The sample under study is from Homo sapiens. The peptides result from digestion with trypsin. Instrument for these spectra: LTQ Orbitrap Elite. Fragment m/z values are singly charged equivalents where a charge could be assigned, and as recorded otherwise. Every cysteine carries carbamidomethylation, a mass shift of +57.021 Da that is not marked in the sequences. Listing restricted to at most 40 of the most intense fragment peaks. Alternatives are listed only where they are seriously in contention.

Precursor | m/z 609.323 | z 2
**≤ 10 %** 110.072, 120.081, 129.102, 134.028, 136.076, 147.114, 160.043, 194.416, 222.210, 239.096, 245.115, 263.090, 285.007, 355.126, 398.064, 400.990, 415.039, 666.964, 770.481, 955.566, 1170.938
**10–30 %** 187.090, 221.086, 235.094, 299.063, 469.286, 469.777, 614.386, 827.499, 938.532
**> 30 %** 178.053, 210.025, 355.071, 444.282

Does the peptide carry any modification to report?
No reportable modification.

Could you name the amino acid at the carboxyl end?
K (lysine).

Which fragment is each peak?
129.102 -> y1-H2O, 147.114 -> y1, 235.094 -> a2, 263.090 -> b2, 444.282 -> y4, 469.286 -> y10-H2O²⁺, 469.777 -> y10-NH3²⁺, 614.386 -> y6, 770.481 -> y8, 827.499 -> y9, 938.532 -> y10-NH3, 955.566 -> y10

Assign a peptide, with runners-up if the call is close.
MMQGGVGIPSIK (confidence 99%)